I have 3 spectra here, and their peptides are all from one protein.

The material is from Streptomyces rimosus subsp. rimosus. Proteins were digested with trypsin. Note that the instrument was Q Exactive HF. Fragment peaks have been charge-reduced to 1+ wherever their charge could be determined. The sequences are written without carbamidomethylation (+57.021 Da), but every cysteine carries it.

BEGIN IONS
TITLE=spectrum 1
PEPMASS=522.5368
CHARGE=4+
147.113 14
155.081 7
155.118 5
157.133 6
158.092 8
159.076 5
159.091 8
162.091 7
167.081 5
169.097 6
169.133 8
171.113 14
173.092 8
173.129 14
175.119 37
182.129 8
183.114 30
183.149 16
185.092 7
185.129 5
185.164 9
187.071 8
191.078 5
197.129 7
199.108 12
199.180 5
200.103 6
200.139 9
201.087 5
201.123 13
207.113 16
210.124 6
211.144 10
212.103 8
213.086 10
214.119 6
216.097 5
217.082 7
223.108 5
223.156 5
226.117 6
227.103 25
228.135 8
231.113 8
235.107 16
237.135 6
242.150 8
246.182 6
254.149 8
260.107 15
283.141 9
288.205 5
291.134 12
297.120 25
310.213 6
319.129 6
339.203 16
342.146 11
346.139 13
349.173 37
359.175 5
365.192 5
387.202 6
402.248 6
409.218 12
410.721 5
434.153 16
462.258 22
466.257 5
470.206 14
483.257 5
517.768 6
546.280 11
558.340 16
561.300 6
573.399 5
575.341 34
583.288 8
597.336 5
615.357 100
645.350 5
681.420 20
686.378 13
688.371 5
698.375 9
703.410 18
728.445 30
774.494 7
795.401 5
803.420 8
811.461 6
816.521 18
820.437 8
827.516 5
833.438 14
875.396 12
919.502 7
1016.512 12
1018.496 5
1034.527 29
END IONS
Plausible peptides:
- QVHLNLDVDPEVLGGVQVR (confidence 0.99)
Fragment ions: 158.092 [y1-NH3]; 175.119 [y1]; 200.139 [a2]; 210.124 [b2-H2O]; 214.119 [internal GGV]; 228.135 [b2]; 365.192 [b3]; 402.248 [y3]; 410.721 [b7(2+)]; 517.768 [b9(2+)]; 558.340 [y5]; 615.357 [y6]; 688.371 [b6-NH3]; 728.445 [y7]; 803.420 [b7-NH3]; 820.437 [b7]; 827.516 [y8]; 919.502 [b8]; 1016.512 [b9-H2O]; 1034.527 [b9]

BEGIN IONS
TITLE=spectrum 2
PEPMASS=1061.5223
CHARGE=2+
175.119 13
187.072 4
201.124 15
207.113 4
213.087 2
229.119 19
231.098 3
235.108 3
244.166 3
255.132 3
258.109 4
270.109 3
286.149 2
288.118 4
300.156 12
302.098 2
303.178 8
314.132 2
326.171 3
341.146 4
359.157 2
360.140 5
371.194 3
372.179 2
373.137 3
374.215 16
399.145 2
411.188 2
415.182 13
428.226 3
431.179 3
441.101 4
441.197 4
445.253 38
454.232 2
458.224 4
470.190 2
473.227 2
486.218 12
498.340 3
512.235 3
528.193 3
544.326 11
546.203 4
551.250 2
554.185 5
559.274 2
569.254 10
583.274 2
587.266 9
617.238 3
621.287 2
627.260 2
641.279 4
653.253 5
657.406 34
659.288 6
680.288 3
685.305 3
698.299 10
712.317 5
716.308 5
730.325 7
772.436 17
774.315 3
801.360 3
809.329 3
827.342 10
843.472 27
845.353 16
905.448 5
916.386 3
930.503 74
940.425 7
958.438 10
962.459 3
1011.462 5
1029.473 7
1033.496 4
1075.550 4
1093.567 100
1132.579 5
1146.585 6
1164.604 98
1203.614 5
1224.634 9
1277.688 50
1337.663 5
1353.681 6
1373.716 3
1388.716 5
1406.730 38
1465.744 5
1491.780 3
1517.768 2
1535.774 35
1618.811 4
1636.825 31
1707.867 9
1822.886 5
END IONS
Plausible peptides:
- DLADATEELAYSADLVAAQR (confidence 0.99)
Fragment ions: 175.119 [y1]; 187.072 [internal AD]; 201.124 [a2]; 207.113 [internal AY-CO]; 213.087 [internal TE-H2O]; 229.119 [b2]; 231.098 [internal TE]; 235.108 [internal AY]; 258.109 [internal ADA]; 270.109 [internal DAT-H2O]; 286.149 [y2-NH3]; 288.118 [internal DAT]; 300.156 [b3]; 303.178 [y2]; 359.157 [internal ADAT]; 360.140 [internal TEE]; 371.194 [internal LADA]; 372.179 [internal EEL]; 374.215 [y3]; 415.182 [b4]; 428.226 [y4-NH3]; 431.179 [internal ATEE]; 445.253 [y4]; 458.224 [a5]; 473.227 [internal TEEL]; 486.218 [b5]; 544.326 [y5]; 559.274 [a6]; 569.254 [b6-H2O]; 587.266 [b6]; 657.406 [y6]; 698.299 [b7-H2O]; 716.308 [b7]; 772.436 [y7]; 827.342 [b8-H2O]; 843.472 [y8]; 845.353 [b8]; 930.503 [y9]; 940.425 [b9-H2O]; 958.438 [b9]; 1011.462 [b10-H2O]; 1029.473 [b10]; 1075.550 [y10-H2O]; 1093.567 [y10]; 1146.585 [y11-H2O]; 1164.604 [y11]; 1277.688 [y12]; 1388.716 [y13-H2O]; 1406.730 [y13]; 1517.768 [y14-H2O]; 1535.774 [y14]; 1618.811 [y15-H2O]; 1636.825 [y15]; 1707.867 [y16]; 1822.886 [y17]

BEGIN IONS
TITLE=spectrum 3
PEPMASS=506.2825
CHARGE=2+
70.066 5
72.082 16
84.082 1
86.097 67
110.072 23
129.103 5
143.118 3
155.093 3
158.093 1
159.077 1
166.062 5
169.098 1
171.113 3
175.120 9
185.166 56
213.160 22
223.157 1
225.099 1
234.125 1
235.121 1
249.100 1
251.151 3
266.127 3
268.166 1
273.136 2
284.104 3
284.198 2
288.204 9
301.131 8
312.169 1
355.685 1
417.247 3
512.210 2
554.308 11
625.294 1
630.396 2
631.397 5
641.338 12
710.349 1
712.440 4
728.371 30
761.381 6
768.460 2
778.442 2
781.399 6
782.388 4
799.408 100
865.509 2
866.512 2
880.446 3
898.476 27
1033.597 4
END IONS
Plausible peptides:
- IVASSHELR (confidence 0.99)
Fragment ions: 72.082 [imm. V]; 86.097 [imm. L/I]; 110.072 [imm. H]; 143.118 [internal VA-CO]; 158.093 [y1-NH3]; 159.077 [internal AS]; 171.113 [internal VA]; 175.120 [y1]; 185.166 [a2]; 213.160 [b2]; 225.099 [internal SH]; 284.198 [b3]; 288.204 [y2]; 312.169 [y5-H2O(2+)]; 355.685 [y6-H2O(2+)]; 417.247 [y3]; 554.308 [y4]; 641.338 [y5]; 728.371 [y6]; 781.399 [y7-H2O]; 782.388 [y7-NH3]; 799.408 [y7]; 898.476 [y8]

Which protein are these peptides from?
ATP synthase subunit delta (atpH, A0ABY3YYH3).

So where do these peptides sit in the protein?
DLADATEELAYSADLVAAQR (94-113), IVASSHELR (130-138), QVHLNLDVDPEVLGGVQVR (230-248).

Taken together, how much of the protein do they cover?
That is 48 of 271 residues, so 18%.